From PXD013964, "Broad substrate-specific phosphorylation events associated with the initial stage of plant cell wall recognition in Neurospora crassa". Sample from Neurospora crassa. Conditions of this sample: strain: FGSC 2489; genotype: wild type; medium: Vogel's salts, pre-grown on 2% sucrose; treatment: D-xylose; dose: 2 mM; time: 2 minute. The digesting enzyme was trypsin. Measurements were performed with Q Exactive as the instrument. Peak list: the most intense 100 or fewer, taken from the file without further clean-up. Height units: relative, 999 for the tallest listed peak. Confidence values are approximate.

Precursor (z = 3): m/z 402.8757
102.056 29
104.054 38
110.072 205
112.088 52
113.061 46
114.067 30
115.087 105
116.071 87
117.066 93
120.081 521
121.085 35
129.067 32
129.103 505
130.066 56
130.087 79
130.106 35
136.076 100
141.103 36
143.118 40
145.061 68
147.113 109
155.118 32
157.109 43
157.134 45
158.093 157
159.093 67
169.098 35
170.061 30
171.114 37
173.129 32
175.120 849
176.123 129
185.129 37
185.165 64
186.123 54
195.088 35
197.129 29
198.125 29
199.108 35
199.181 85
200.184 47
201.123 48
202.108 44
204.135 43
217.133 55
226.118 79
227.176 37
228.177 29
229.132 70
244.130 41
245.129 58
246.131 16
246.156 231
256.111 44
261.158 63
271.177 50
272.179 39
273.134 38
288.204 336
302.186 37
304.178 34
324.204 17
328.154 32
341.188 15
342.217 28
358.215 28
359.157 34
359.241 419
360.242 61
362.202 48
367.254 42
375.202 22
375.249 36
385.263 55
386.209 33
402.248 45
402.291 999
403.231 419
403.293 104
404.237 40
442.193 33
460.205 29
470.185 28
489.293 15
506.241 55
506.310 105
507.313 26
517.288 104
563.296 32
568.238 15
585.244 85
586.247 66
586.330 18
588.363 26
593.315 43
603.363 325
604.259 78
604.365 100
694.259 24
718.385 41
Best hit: GSTDKDPFLAR
Confidence in the match: confident
Modifications: none; Chemical formula: C52H83N15O18; Monoisotopic mass: 1205.6041 Da; Explained intensity: 42%; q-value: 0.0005; Protein: GDP-mannose transporter (vrg-4, Q7SBC5); Residues: 18-28; Protein's organism: Neurospora crassa; Measured neutral mass: 1205.605 Da; Residues whose order the peaks leave open: G1-S2, T3-K5
Ions assigned:
112.088 → imm R-NH3
117.066 → a2
120.081 → imm F
121.085 → imm F M+1
145.061 → b2
157.109 → y1-H2O
157.134 → LA-CO internal
158.093 → y1-NH3
175.120 → y1
176.123 → y1 M+1
185.129 → LA internal
217.133 → PF-CO internal
229.132 → y2-NH3
244.130 → DK internal
245.129 → PF internal
246.131 → PF internal M+1
246.156 → y2
261.158 → FL internal
302.186 → y5²⁺
342.217 → y3-NH3
358.215 → PFL internal
359.157 → DKD internal
359.241 → y3
360.242 → y3 M+1
460.205 → TDKD internal
506.310 → y4
507.313 → y4 M+1
603.363 → y5
604.259 → b6
604.365 → y5 M+1
718.385 → y6